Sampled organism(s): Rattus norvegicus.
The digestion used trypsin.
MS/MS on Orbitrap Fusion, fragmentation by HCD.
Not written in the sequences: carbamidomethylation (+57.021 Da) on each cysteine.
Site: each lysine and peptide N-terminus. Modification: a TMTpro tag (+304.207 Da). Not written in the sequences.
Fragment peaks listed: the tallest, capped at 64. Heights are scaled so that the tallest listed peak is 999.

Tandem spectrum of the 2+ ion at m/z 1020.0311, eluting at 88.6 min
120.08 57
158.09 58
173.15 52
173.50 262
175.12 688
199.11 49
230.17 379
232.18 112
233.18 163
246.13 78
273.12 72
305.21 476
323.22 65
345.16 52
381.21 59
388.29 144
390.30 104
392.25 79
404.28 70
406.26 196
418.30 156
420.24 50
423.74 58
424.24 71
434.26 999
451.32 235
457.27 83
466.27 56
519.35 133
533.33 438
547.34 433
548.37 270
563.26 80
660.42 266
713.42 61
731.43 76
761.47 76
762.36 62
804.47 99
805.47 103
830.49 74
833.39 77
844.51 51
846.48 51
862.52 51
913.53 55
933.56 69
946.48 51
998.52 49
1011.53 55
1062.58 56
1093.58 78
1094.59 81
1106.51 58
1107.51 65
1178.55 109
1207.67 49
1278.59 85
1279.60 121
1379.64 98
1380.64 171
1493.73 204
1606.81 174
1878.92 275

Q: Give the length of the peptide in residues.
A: Peptide length = 15 residues.

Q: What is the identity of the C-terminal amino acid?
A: Arginine (R).

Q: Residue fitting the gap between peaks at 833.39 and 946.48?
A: They sit 113.09 apart, and that matches leucine or isoleucine (L/I) (residue mass 113.08).

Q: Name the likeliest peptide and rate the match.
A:
* EILTTACLAAQCIDR, 99%

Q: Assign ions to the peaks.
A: 158.09 y1-NH3+, 175.12 y1+, 273.12 y2-NH3+, 305.21 cleaved tag, 345.16 internal ACL, 406.26 a1+, 434.26 b1+, 519.35 a2+, 547.34 b2+, 563.26 y4+, 660.42 b3+, 761.47 b4+, 762.36 y6+, 833.39 y7+, 844.51 b5-H2O+, 862.52 b5+, 933.56 b6+, 946.48 y8+, 1011.53 prec-NH3++, 1093.58 b7+, 1094.59 b7+ 13C, 1106.51 y9+, 1107.51 y9+ 13C, 1278.59 y11+, 1279.60 y11+ 13C, 1379.64 y12+